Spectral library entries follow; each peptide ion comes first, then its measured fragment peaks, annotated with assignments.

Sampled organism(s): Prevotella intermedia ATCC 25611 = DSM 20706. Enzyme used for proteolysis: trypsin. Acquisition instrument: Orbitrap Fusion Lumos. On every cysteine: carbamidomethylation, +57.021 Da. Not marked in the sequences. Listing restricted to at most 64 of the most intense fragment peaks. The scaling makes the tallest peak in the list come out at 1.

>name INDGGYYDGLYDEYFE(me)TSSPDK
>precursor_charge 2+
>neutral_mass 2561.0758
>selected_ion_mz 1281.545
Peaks
129.102 0.096 = y1-H2O
130.086 0.080 = y1-NH3
136.075 0.696 = immonium Y
147.112 0.118 = y1
183.112 0.073
213.087 0.146 = internal-PD
228.134 0.159 = b2
230.077 0.370 = internal-ND
262.139 0.133 = y2
278.113 0.137 = internal-GGY
287.098 0.097 = internal-NDG
299.138 0.080
327.094 0.153
336.119 0.077 = internal-YDG
341.182 0.156 = y3-H2O
343.161 0.173 = b3
344.120 0.368 = internal-NDGG
346.176 0.107
348.119 0.086
359.192 1.000 = y3
365.145 0.192
375.130 0.076
383.156 0.082 = b4-NH3
393.140 0.211 = internal-DGGY
408.140 0.198 = internal-YDE
412.182 0.143
421.208 0.073
428.214 0.100 = y4-H2O
440.178 0.144 = b5-NH3
444.151 0.113
445.136 0.086
446.224 0.568 = y4
449.203 0.107 = internal-YDGL
461.203 0.120
462.161 0.297
472.147 0.094
479.188 0.254
490.157 0.328
507.182 0.203
518.225 0.108
533.256 0.389 = y5
555.206 0.079 = internal-DEYF
556.205 0.107
571.204 0.071 = internal-YDEY
575.246 0.269
592.271 0.214 = a6
603.241 0.148 = b6-NH3
620.266 0.073 = b6
625.225 0.094
634.304 0.710 = y6
653.222 0.127
693.277 0.076
759.349 0.092 = y7-H2O
777.362 0.621 = y7
924.430 0.561 = y8
1087.494 0.366 = y9
1198.524 0.104 = y10-H2O
1216.536 0.281 = y10
1331.560 0.449 = y11
1494.625 0.647 = y12
1607.705 0.118 = y13
1664.729 0.489 = y14
1779.756 0.311 = y15
1942.817 0.216 = y16
Assignment confidence: fairly confident

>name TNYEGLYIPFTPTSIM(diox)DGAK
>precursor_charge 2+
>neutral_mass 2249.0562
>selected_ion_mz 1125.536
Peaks
136.075 0.160 = immonium Y
216.098 0.223 = b2
245.128 0.059 = internal-PF
249.160 0.037 = internal-LY-CO
250.118 0.040 = internal-NY-CO
268.129 0.041
275.171 0.063 = y3
277.155 0.038 = internal-LY
278.113 0.061 = internal-NY
284.160 0.049
293.113 0.073 = internal-YE
300.155 0.062 = internal-EGL
334.139 0.080
334.176 0.071 = internal-GLY
346.176 0.117 = internal-PFT
350.134 0.117 = internal-YEG
379.161 0.115 = b3
381.213 0.050
390.199 0.061 = y4
407.156 0.045 = internal-NYE
417.213 0.038
435.224 0.061
445.208 0.044
447.224 0.047 = internal-FTPT
463.219 0.056 = internal-YEGL
464.178 0.037 = internal-NYEG
514.230 0.042
530.188 0.054
532.241 0.042
547.215 0.055 = b5-H2O
548.200 0.059 = b5-NH3
549.267 0.037
553.228 0.189 = y5
560.236 0.037
565.225 0.046 = b5
615.278 0.043
633.288 0.087
643.273 0.084
650.314 0.067 = a6
660.298 0.084 = b6-H2O
661.286 0.122 = b6-NH3
666.313 0.096 = y6
677.282 0.156 = internal-PTSIM(diox)D
678.302 0.076 = b6
726.382 0.052
753.344 0.164 = y7
778.334 0.064
796.352 0.074
805.342 0.051
806.338 0.073
823.359 0.115 = b7-H2O
824.350 0.115 = b7-NH3
841.373 0.061 = b7
854.391 0.040 = y8
933.433 0.068 = y9-H2O
951.444 0.681 = y9
1022.449 0.105
1034.481 0.041 = b9-NH3
1052.491 0.190 = y10
1199.560 0.060 = y11
1278.600 0.107 = y12-H2O
1296.612 1.000 = y12
1409.696 0.138 = y13
1572.758 0.055 = y14
Assignment confidence: fairly confident